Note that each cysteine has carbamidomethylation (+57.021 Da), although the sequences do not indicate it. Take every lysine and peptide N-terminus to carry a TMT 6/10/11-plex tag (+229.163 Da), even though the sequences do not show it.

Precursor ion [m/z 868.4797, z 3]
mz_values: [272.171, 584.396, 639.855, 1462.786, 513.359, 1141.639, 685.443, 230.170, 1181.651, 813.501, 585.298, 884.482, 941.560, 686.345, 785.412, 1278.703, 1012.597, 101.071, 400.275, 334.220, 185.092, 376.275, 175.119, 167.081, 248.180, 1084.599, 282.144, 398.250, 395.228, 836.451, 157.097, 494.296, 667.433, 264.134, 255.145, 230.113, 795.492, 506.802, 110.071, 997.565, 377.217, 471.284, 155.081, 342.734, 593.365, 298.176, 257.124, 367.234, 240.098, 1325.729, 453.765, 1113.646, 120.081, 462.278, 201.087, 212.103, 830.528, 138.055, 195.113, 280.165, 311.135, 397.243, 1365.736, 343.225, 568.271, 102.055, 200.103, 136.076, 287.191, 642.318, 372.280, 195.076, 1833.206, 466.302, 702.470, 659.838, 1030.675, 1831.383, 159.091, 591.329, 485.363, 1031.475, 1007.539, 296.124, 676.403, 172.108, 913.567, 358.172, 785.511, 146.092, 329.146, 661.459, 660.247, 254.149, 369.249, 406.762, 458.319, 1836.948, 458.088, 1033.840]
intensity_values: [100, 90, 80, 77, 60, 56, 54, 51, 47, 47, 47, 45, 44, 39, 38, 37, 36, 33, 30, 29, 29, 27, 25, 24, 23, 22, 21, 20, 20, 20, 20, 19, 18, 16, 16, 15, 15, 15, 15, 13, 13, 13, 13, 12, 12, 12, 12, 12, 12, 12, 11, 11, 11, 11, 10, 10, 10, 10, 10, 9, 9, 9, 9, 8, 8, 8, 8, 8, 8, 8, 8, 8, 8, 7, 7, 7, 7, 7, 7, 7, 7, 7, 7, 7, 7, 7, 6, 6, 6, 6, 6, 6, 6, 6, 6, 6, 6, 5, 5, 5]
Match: GLLATQQAEPSPPSIVVTPSEPR, very high
Modified residues: only the fixed ones
Molecular formula: C112[13C]4H192N29[15N]O37
Cleavages seen: 20 of 22
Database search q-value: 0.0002
Protein match: Striated muscle-specific serine/threonine-protein kinase (Speg, Q62407)
Location: 2854-2876
Peak annotations: 101.071 is Imm-Q; 102.055 is Imm-E; 157.097 is internal-PS-28; 167.081 is internal-PS-18; 172.108 is internal-QA-28; 175.119 is y_1; 185.092 is internal-PS; 195.113 is internal-PP; 200.103 is internal-QA; 201.087 is internal-AE; 212.103 is internal-TQ-18; 230.113 is internal-TQ; 230.170 is whole tag; 255.145 is y_2-17; 257.124 is internal-QQ; 264.134 is internal-PSP-18; 272.171 is y_2; 280.165 is internal-PSI-18; 282.144 is internal-PSP; 287.191 is b_1; 298.176 is internal-PSI; 311.135 is internal-QAE-18; 329.146 is internal-QAE; 358.172 is internal-TQQ; 372.280 is a_2; 395.228 is internal-PPSI; 397.243 is internal-PSIV; 400.275 is b_2; 485.363 is a_3; 494.296 is internal-PPSIV; 513.359 is b_3; 568.271 is y_5-17; 584.396 is b_4; 585.298 is y_5; 591.329 is y_11^2; 593.365 is internal-PPSIVV; 639.855 is y_12^2; 667.433 is b_5-18; 685.443 is b_5; 686.345 is y_6; 785.412 is y_7; 785.511 is a_6; 795.492 is b_6-18; 813.501 is b_6; 884.482 is y_8; 913.567 is a_7; 941.560 is b_7; 997.565 is y_9; 1012.597 is b_8; 1084.599 is y_10; 1113.646 is a_9; 1141.639 is b_9; 1181.651 is y_11; 1278.703 is y_12; 1325.729 is b_11; 1365.736 is y_13; 1462.786 is y_14

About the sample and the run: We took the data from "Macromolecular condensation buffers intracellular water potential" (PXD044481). Organism(s): Mus musculus. Digested with trypsin. Recorded with HCD fragmentation (instrument: Q Exactive).